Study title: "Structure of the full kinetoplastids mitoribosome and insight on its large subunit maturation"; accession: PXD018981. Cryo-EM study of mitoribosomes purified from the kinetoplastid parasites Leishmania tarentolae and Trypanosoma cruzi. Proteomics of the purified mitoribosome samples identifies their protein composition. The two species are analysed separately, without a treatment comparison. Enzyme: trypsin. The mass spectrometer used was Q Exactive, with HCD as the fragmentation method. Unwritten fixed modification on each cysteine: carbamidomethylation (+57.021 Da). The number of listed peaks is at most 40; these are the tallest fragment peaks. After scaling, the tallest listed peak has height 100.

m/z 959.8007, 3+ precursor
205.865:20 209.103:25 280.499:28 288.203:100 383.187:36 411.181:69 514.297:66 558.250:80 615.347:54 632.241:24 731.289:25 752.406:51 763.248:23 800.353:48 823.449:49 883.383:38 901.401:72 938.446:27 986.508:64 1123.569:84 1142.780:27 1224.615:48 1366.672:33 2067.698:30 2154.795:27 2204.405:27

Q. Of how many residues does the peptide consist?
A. The peptide is 26 residues long.

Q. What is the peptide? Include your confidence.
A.
1. MAAHFNQTPQANSLAATHYAHTPELR, 0.99

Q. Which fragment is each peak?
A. int. AH 209.103 | y2 288.203 | a4 383.187 | b4 411.181 | y4 514.297 | b5 558.250 | y5 615.347 | y6 752.406 | b7 800.353 | y7 823.449 | b8-H2O 883.383 | b8 901.401 | y8 986.508 | y9 1123.569 | y10 1224.615

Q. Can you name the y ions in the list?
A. y2, y4, y5, y6, y7, y8, y9 and y10.

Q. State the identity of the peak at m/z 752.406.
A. m/z 752.406 is y6: the last 6 residues (HTPELR), charge 1+.

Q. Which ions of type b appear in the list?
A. b4, b5, b7 and b8.

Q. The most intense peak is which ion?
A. The annotation at m/z 288.203 is y2, which stands for the last 2 residues (LR), charge 1+.